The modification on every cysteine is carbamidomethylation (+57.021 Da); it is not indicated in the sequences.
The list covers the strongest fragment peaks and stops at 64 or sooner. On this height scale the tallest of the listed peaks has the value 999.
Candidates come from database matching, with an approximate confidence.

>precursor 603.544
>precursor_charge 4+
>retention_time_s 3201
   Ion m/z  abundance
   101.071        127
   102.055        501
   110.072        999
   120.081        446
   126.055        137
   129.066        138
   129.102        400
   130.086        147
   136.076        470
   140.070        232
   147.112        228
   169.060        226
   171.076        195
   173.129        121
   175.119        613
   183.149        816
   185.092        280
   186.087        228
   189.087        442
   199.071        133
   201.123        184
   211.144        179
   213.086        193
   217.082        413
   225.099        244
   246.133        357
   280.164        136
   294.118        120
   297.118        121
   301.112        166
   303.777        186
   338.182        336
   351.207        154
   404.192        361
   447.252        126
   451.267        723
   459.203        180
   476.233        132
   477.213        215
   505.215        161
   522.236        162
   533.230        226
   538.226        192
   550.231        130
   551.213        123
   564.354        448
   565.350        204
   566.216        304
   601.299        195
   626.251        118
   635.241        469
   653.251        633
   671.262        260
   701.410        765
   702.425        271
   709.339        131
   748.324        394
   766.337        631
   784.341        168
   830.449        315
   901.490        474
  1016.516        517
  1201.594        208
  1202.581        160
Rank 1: ETESHSIPISEGQDAEHILYR, very strong
Mods: none
Matched intensity: 63%
Bonds covered: 12 of 20
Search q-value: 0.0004
Measured neutral mass: 2410.147 Da
Residues the ladder does not order: E1-S6, P8-I9, S10-E11, G12-Q13
Interpreted peaks: 101.071 Imm-Q | 102.055 a1 | 110.072 Imm-H | 136.076 Imm-Y | 173.129 int(SI-CO) | 175.119 y1 | 183.149 int(IP-CO) | 186.087 int(GQ) | 189.087 int(ES-CO) | 199.071 int(ES-H2O) | 201.123 int(SI) | 211.144 int(IP) | 213.086 b2-H2O | 217.082 int(ES) | 225.099 int(SH) | 301.112 int(GQD) | 338.182 y2 | 351.207 y5++ | 451.267 y3 | 564.354 y4 | 566.216 b5-H2O | 601.299 y10++ | 653.251 b6-H2O | 671.262 b6 | 701.410 y5 | 709.339 y12++ | 766.337 b7-H2O | 784.341 b7 | 830.449 y6 | 901.490 y7 | 1016.516 y8 | 1201.594 y10

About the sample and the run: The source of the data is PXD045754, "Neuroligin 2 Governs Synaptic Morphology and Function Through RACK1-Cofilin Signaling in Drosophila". The sample is from Drosophila melanogaster. Experimental condition: extract: affinity pull-down. Digestion was done with trypsin. Acquisition details: instrument Q Exactive, fragmentation HCD.